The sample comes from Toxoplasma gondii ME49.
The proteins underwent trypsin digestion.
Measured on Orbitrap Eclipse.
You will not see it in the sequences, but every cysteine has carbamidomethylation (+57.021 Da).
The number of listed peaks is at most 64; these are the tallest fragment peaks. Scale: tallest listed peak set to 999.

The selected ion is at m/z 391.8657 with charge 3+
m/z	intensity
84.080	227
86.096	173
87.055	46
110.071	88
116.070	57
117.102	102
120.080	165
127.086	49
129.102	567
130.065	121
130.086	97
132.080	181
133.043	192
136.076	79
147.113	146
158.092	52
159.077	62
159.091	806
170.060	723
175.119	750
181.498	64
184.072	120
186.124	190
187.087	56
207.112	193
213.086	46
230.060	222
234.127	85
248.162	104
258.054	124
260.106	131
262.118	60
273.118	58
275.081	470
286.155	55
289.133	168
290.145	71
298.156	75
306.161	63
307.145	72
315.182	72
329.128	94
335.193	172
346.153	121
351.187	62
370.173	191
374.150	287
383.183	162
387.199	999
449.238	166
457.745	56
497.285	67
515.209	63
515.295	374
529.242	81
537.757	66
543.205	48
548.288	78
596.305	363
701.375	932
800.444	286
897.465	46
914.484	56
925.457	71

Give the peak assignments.
84.080: imm K-NH3
87.055: imm N
133.043: imm C(cam)
158.092: y1-NH3
159.091: imm W
175.119: y1
213.086: int(PD)
260.106: b2
273.118: y2-NH3
275.081: int(CN)
286.155: int(VW)
290.145: y2
315.182: int(WK)
346.153: a3
351.187: y5++
370.173: y3-NH3
374.150: b3
387.199: y3
449.238: y7-NH3++
457.745: y7++
497.285: y4-H2O
515.295: y4
529.242: y8-NH3++
537.757: y8++
701.375: y5
800.444: y6
897.465: y7-NH3
914.484: y7

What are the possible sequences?
VCNVWKPDR
Chance of being right: 99%

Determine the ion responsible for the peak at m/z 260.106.
The peak at m/z 260.106 comes from b2, that is, the first 2 residues (VC), charge 1+.

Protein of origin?
Palmitoyltransferase (TGME49_278850, A0A125YWM0), residues 168 to 176.

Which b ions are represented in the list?
b2 and b3.